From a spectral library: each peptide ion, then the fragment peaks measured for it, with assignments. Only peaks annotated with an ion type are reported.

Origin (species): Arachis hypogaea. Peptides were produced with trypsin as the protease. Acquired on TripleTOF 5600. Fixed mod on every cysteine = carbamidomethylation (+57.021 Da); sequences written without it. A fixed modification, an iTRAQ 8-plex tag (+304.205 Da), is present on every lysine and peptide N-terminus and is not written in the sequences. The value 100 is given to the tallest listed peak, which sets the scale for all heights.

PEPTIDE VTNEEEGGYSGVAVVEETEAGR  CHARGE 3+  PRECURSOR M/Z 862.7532
136.075 100 Y immonium
175.117 31 y1
229.119 21 internal VE
376.279 23 a1
404.282 52 b1
619.384 20 b3
662.323 37 y6
748.409 28 b4
773.343 21 y7-18
791.348 30 y7
877.445 29 b5
890.417 77 y8
989.489 34 y9
1120.532 34 b8
1303.658 25 y13
1427.676 32 b11
Posterior probability: 99%

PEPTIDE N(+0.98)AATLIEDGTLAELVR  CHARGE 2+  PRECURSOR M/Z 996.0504
175.120 24 y1
392.244 16 a1
420.235 100 b1
491.281 23 b2
562.309 20 b3
663.351 19 b4
776.438 19 b5
858.513 38 y8
889.518 22 b6
1102.594 21 y10
1133.588 14 b8
1215.676 36 y11
1328.720 16 y12
Posterior probability: 99%

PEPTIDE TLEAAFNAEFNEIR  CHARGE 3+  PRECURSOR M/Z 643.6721
158.090 53 y1-17
175.122 100 y1
305.210 61 intact tag
406.254 53 b1
501.330 73 b2-18
504.242 44 internal FNEI
519.339 98 b2
678.351 71 y5
719.416 94 b4
790.460 67 b5
807.389 46 y6
878.449 49 y7
Posterior probability: 99%

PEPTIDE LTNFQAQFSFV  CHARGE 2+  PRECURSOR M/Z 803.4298
265.155 59 y2
305.211 19 intact tag
418.293 87 b1
519.338 28 b2
633.382 100 b3
780.455 72 b4
908.510 25 b5
979.549 58 b6
1107.621 66 b7
1254.683 24 b8
1323.692 36 b9-18
Posterior probability: 99%